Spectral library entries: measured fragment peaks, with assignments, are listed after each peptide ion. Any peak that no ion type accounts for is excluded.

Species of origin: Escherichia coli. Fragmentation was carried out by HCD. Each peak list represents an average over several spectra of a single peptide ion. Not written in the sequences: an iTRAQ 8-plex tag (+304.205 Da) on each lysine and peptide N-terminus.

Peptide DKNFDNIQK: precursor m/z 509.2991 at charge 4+
[
- 101.072 (28) "imm(Q)"
- 305.212 (96) "intact tag"
- 420.240 (37) "b1"
- 426.775 (26) "b2(2+)"
- 451.319 (100) "y1"
- 452.328 (19) "y1 M+1"
- 483.797 (66) "b3(2+)"
- 557.332 (13) "b4(2+)"
- 562.346 (38) "y2-NH3"
- 579.379 (27) "y2"
- 614.846 (43) "b5(2+)"
- 671.867 (58) "b6(2+)"
]
Confidence in the match: very strong, 99%

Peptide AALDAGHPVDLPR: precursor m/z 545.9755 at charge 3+
[
- 110.072 (100) "imm(H)"
- 175.120 (20) "y1"
- 255.146 (11) "y2-NH3"
- 305.210 (31) "intact tag"
- 348.252 (10) "a1"
- 376.247 (91) "b1"
- 385.257 (21) "y3"
- 447.286 (14) "b2"
- 675.399 (12) "b4"
- 696.406 (37) "y6"
- 803.455 (17) "b6"
]
Confidence in the match: very strong, 99%

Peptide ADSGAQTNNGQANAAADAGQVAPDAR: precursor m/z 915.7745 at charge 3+
[
- 101.072 (10) "imm(Q)"
- 129.067 (3) "internal-GA"
- 158.093 (6) "y1-NH3"
- 175.120 (15) "y1"
- 186.088 (19) "internal-GQ"
- 187.072 (4) "internal-AD"
- 200.104 (4) "internal-AQ"
- 216.099 (3) "internal-TN"
- 229.131 (4) "y2-NH3"
- 246.157 (100) "y2"
- 257.125 (15) "internal-GAQ"
- 258.108 (3) "internal-AAD"
- 305.210 (8) "intact tag"
- 344.159 (3) "y3-NH3"
- 356.192 (2) "internal-AGQV"
- 376.248 (21) "b1"
- 441.214 (8) "y4-NH3"
- 442.211 (5) "y4-NH3 M+1"
- 458.238 (35) "y4"
- 491.277 (27) "b2"
- 529.276 (28) "y5"
- 578.306 (6) "b3"
- 628.344 (13) "y6"
- 635.331 (11) "b4"
- 706.369 (24) "b5"
- 756.401 (4) "y7"
- 806.434 (6) "a6"
- 813.424 (17) "y8"
- 834.427 (29) "b6"
- 884.463 (23) "y9"
- 935.475 (11) "b7"
- 999.490 (19) "y10"
- 1049.518 (15) "b8"
- 1070.529 (22) "y11"
- 1141.564 (20) "y12"
- 1212.597 (10) "y13"
- 1326.643 (8) "y14"
- 1397.680 (6) "y15"
]
Confidence in the match: very strong, 99%